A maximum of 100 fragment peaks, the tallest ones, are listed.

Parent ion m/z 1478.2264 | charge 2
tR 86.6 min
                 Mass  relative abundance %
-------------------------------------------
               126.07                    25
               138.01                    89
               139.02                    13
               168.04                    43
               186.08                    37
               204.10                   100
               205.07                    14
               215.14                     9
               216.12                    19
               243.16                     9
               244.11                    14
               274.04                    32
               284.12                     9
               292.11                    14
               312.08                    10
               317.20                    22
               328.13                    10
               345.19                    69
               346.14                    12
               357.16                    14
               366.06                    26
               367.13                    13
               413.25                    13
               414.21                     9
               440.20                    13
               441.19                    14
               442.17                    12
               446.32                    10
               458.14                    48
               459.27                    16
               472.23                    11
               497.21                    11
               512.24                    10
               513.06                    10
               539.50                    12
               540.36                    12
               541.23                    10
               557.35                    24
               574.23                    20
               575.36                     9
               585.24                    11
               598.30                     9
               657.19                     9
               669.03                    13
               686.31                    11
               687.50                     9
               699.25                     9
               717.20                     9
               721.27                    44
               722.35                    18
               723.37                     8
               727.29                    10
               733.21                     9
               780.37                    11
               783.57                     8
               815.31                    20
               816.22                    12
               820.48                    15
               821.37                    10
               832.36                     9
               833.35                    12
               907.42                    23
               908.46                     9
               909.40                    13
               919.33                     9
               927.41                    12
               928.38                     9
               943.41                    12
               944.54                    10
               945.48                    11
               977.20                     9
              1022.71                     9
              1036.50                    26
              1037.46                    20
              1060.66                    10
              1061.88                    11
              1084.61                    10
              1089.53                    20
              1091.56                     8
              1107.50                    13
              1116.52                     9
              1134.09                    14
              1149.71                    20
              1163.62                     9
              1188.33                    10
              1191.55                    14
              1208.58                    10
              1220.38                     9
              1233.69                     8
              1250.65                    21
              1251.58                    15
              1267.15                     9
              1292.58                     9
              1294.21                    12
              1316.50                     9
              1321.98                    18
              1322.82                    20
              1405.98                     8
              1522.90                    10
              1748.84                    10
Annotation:
| m/z | ion |
|---|---|
| 204.10 | y2 +GK |
| 446.32 | y4 +EL |
| 574.23 | y5 +Q |
| 721.27 | y6 +F |
| 820.48 | y7 +V |
| 907.42 | y8 +S |
| 1036.50 | y9 +E |
| 1149.71 | y10 +L |
| 1250.65 | y11 +T |
| 216.12 | b2 +TN |
| 345.19 | b3 +E |
| 458.14 | b4 +I |
| 557.35 | b5 +V |
| 686.31 | b6 +E |
| 815.31 | b7 +E |
| 1107.50 | b9 +Q(deam)Y |
| 1208.58 | b10 +T |
| 186.08 | y2-H2O |
| 1233.69 | y11-NH3 |
| 328.13 | b3-NH3 |
| 440.20 | b4-H2O |
| 441.19 | b4-NH3 |
| 540.36 | b5-NH3 |
| 927.41 | b8-NH3 |
| 1089.53 | b9-H2O |
| 1191.55 | b10-NH3 |
| 317.20 | y3 or a3 |
| 459.27 | b4 M+1 |
| 575.36 | y5 M+1 |
| 722.35 | y6 M+1 |
| 816.22 | b7 M+1 |
| 821.37 | y7 M+1 |
| 908.46 | y8 M+1 |
| 1037.46 | y9 M+1 |
| 1251.58 | y11 M+1 |
Peptide call: TNEIVEEQ(deam)YTPQSLATLESVFQELGK with an M+1 precursor - leaning, 75% / TNEIVEEQ(deam)YTPQ(deam)SLATLESVFQELGK - doubtful, 10%
A deamidated peptide is hard to tell from a heavier isotope of the unmodified one.
From protein: Secretogranin-2 (SCG2, P13521) | Measured neutral mass: 2954.438 Da (M+1 peak)

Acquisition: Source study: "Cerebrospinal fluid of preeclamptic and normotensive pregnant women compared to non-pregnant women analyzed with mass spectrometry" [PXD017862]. The sample was taken from Homo sapiens. Sample details: material: cerebrospinal fluid; clinical group: non-pregnant. The protein sample was treated with trypsin for digestion. For these measurements the instrument was Orbitrap Fusion Lumos and fragmentation was done by HCD. Low-resolution MS/MS; allow 0.5 m/z on fragment masses.